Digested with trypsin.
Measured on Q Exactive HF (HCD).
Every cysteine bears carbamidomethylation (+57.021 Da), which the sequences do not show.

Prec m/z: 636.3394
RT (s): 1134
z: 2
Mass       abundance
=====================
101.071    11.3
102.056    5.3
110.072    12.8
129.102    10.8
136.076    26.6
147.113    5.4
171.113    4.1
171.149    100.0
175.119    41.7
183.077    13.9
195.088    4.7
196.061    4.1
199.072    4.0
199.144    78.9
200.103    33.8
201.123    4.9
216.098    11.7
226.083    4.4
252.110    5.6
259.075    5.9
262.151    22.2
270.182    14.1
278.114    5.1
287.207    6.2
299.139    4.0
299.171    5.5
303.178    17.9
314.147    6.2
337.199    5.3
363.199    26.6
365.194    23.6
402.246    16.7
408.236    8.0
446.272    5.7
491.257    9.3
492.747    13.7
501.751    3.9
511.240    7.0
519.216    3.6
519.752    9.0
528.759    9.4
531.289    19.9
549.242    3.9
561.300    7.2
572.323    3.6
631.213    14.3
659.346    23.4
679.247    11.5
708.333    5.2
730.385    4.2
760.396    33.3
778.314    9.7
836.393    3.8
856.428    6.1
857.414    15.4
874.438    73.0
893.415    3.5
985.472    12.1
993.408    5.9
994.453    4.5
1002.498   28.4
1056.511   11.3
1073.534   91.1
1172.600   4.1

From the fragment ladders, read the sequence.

Precursor m/z = 636.3394, charge = 2+, neutral mass = 1270.664 Da.

y ions: C-terminus first, starting mass water plus a proton (19.018):
y1 175.119: +156.101 = R
y2 303.178: +128.059 = Q
y3 402.246: +99.068 = V
y4 531.289: +129.043 = E
y5 659.346: +128.057 = Q
y6 760.396: +101.050 = T
y7 874.438: +114.042 = N
y8 1002.498: +128.060 = Q
y9 1073.534: +71.036 = A
y10 1172.600: +99.066 = V
Taking the last y ion from MH+ leaves 99.07 = V

b series read N-terminus first; origin at a proton (1.007):
b2 199.144: +198.137 = tentatively V + V
b3 270.182: +71.038 = A

Spectrum assigned to VVAQNTQEVQR (calc. 1270.663 Da).

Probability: 0.99
What each peak is:
- 101.071: imm Q
- 102.056: imm E
- 171.113: VA internal
- 171.149: a2+
- 175.119: y1+
- 199.144: b2+
- 200.103: AQ internal
- 216.098: NT internal
- 270.182: b3+
- 299.171: VAQ internal
- 303.178: y2+
- 314.147: AQN internal
- 402.246: y3+
- 492.747: y8-H2O++
- 501.751: y8++
- 528.759: y9-NH3++
- 531.289: y4+
- 659.346: y5+
- 760.396: y6+
- 856.428: y7-H2O+
- 857.414: y7-NH3+
- 874.438: y7+
- 985.472: y8-NH3+
- 1002.498: y8+
- 1056.511: y9-NH3+
- 1073.534: y9+
- 1172.600: y10+